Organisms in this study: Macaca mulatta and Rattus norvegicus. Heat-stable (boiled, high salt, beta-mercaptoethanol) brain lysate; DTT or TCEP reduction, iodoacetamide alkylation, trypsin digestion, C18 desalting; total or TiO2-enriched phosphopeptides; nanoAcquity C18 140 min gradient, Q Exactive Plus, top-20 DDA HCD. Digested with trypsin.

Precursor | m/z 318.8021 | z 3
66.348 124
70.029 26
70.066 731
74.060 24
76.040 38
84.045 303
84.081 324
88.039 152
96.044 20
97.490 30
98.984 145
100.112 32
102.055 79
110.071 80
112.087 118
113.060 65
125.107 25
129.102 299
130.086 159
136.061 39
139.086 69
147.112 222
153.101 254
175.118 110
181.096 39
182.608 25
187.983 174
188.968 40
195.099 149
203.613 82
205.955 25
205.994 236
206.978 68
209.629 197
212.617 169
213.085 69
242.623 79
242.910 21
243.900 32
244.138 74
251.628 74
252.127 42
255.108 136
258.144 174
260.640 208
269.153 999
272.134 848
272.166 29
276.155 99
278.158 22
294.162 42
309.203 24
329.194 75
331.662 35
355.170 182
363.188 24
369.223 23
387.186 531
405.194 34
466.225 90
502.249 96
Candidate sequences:
1. DRT(ph)PEEK: 0.99
Mods: phosphorylation on T3; Formula: C35H60N11O18P; Share of listed intensity explained: 54%; Bonds covered: 5 of 6; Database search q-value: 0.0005; Residues the ladder does not order: D1-R2
Fragment assignments: b2 at 272.13 | imm. P at 70.07 | y3-H2O at 387.19 | imm. K-NH3 at 84.08 | imm. E-H2O at 84.05 | y1-H2O at 129.10 | y1 at 147.11 | b3-H3PO4 at 355.17 | y2-H2O at 258.14 | y1-NH3 at 130.09 | a1 at 88.04 | b2-NH3 at 255.11 | imm. R-NH3 at 112.09 | y2 at 276.16 | y4 at 502.25 | imm. E at 102.06 | y4-H2O++ at 242.62 | y4++ at 251.63 | a2 at 244.14 | y3 at 405.19 | y1++ at 74.06